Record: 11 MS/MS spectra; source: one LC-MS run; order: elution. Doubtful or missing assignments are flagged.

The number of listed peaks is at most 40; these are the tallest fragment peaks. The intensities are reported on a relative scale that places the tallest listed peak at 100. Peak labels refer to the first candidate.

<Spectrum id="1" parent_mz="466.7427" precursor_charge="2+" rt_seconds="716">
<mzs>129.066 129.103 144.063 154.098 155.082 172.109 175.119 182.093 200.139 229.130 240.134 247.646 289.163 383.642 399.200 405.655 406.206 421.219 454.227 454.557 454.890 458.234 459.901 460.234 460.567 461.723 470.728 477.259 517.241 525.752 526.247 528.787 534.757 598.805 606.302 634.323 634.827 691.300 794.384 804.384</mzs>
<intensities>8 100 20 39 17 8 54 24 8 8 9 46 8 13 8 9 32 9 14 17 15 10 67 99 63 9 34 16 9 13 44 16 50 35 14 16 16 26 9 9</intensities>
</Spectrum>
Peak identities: 175.12 is y1 | 289.16 is y2 | 691.30 is y6 | 804.38 is y7 | 458.23 is precursor-NH3 2+
Suggested sequence: KLSEADNR
Certainty: likely, 70%

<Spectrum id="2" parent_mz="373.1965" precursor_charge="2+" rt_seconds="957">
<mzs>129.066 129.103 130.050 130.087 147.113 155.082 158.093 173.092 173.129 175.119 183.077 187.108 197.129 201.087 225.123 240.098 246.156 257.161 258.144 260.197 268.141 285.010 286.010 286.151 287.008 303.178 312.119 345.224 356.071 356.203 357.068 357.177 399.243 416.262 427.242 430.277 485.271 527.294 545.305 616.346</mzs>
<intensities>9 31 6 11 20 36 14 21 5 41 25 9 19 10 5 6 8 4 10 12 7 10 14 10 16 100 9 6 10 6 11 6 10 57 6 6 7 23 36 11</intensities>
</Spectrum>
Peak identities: 175.12 is y1 | 246.16 is y2 | 303.18 is y3 | 416.26 is y4 | 545.31 is y5 | 616.35 is y6 | 201.09 is b2 | 158.09 is y1-NH3 | 286.15 is y3-NH3 | 527.29 is y5-H2O | 183.08 is b2-H2O | 312.12 is b3-H2O | 173.09 is a2 | 129.07 is internal GA
Suggested sequence: EAELGAR
Certainty: near certain, 98%
Matched intensity: 57%; Bond coverage: 6 of 6; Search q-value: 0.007

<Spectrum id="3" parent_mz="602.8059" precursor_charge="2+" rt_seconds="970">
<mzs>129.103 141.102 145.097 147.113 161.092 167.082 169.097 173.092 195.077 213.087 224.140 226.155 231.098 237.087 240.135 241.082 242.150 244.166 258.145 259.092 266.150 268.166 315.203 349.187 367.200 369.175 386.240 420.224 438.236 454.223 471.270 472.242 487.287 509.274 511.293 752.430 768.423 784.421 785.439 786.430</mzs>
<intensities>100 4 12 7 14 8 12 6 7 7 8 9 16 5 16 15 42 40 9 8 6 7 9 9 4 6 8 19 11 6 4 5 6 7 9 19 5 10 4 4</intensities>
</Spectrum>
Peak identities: 147.11 is y1 | 226.16 is b2 | 129.10 is y1-H2O | 258.15 is y2-H2O
Suggested sequence: KPSLEATSDEK
Certainty: toss-up, 40%

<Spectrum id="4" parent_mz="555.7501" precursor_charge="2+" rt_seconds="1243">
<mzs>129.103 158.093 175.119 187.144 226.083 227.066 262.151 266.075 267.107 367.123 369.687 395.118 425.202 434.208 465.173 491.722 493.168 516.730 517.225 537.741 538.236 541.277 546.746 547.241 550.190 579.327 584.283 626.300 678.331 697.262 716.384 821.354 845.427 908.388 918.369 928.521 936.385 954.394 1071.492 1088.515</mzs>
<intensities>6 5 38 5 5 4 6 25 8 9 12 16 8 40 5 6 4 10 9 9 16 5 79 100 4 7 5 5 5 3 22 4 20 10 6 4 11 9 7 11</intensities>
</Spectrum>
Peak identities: none
Suggested sequence: unassigned

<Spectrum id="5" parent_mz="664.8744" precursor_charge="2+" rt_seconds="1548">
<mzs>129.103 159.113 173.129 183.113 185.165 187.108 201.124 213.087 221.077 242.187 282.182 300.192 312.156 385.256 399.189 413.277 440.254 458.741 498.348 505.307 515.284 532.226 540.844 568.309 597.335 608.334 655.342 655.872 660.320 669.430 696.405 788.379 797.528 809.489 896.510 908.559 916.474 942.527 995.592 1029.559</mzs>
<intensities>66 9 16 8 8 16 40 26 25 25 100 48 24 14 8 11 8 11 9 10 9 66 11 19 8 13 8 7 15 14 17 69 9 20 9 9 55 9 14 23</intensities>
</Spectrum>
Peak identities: none
Suggested sequence: unknown

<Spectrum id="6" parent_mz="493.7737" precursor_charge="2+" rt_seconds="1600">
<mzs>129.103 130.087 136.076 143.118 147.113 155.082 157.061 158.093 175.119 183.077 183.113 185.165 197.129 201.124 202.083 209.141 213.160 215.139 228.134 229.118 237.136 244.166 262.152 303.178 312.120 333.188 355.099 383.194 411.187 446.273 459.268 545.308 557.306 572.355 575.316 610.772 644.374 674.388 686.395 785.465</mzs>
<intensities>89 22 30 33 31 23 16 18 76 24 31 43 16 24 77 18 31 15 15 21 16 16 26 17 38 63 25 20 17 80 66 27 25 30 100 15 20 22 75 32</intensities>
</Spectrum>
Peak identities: 175.12 is y1 | 459.27 is y4 | 572.36 is y5 | 686.40 is y6 | 785.47 is y7 | 202.08 is b2 | 158.09 is y1-NH3
Suggested sequence: SNVNIGNLR
Certainty: very likely, 90%
Matched intensity: 27%; Bond coverage: 5 of 8; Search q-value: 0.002

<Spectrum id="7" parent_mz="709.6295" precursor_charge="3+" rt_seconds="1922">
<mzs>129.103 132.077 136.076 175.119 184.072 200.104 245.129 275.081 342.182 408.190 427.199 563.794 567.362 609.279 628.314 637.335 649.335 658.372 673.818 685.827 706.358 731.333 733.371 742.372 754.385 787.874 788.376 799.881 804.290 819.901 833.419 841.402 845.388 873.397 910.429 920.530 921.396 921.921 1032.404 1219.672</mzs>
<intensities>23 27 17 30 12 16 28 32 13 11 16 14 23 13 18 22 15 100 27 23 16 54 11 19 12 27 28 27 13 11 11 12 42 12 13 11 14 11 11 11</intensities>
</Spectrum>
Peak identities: none
Suggested sequence: unidentified

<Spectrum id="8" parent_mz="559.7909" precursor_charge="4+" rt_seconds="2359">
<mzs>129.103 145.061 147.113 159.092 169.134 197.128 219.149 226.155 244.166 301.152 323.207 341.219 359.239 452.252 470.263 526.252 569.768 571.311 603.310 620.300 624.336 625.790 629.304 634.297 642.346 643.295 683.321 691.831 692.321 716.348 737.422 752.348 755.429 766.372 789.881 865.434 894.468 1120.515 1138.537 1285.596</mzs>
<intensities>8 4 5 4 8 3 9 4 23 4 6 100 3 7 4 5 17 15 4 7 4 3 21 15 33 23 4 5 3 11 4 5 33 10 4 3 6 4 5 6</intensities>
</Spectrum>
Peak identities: none
Suggested sequence: unidentified

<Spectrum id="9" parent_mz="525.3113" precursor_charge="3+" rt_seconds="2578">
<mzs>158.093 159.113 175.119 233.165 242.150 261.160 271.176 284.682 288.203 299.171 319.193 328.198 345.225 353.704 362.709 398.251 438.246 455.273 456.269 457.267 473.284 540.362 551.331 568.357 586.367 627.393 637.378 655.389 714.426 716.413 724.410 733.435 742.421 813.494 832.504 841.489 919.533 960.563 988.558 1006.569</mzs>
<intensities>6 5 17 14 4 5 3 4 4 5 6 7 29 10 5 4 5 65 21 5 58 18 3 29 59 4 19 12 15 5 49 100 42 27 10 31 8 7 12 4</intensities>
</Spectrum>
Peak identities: none
Suggested sequence: no reliable match

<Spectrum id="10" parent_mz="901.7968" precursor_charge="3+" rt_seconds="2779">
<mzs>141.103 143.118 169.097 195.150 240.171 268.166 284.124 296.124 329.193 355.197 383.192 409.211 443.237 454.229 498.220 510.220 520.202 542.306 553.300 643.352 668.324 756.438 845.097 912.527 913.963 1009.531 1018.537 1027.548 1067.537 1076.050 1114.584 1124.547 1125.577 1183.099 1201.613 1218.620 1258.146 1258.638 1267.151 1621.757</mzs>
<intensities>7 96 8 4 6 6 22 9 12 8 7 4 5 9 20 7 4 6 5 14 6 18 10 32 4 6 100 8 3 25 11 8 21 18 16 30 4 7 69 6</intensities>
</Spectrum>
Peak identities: none
Suggested sequence: no reliable match

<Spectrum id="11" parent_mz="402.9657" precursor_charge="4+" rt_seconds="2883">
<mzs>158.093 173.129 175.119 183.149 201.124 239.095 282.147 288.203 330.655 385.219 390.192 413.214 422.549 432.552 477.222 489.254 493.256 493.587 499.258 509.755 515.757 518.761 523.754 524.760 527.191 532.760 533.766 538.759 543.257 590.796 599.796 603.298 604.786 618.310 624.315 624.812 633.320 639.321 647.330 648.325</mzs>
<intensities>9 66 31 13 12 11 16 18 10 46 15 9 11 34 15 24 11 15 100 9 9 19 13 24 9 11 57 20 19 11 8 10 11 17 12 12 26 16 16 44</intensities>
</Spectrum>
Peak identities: none
Suggested sequence: unknown

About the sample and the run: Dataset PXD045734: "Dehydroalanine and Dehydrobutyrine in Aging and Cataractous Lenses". Taxonomy: Homo sapiens. The study quantifies dehydroalanine and dehydrobutyrine modifications on human lens proteins as a function of donor age and age-related nuclear cataract. Lenses from donors of different age groups, with or without cataract, were dissected into regions and fractionated by solubility before label-free proteomics. Proteolytic enzyme: trypsin. Acquired on Q Exactive with HCD.